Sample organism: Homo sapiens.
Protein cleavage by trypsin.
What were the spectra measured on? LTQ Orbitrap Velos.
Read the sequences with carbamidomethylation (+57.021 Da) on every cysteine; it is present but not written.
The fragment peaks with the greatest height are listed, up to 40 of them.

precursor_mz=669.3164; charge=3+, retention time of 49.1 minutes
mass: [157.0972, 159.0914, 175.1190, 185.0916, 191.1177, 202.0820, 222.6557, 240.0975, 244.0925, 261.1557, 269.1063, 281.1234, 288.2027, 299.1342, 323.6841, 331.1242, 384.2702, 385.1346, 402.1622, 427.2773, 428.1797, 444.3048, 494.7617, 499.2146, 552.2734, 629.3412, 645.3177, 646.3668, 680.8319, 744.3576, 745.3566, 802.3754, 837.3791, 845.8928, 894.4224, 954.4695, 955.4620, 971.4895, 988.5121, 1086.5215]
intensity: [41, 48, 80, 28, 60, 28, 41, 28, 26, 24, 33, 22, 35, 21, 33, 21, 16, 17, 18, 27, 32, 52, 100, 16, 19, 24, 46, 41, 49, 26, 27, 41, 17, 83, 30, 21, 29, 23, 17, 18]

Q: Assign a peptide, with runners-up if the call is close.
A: FAPSNEAWDNLDSDIRR - confident, 99%

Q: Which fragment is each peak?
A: 494.7617 = y8^2; 845.8928 = y14^2; 175.1190 = y1; 191.1177 = a2; 444.3048 = y3; 680.8319 = y11^2; 159.0914 = imm(W); 645.3177 = y10^2; 802.3754 = y13^2; 222.6557 = y3^2; 646.3668 = y5; 157.0972 = PS-28 internal; 323.6841 = y5^2; 428.1797 = PSNE internal; 894.4224 = y15^2; 185.0916 = PS internal; 202.0820 = SN internal; 427.2773 = y3-17; 745.3566 = y12^2; 244.0925 = NE internal; 744.3576 = y6-17; 629.3412 = y5-17; 971.4895 = y8-17; 281.1234 = PSN-18 internal; 299.1342 = PSN internal; 331.1242 = SNE internal; 552.2734 = y9^2; 1086.5215 = y9-17; 402.1622 = SNEA internal; 988.5121 = y8; 837.3791 = y14-17^2; 499.2146 = PSNEA internal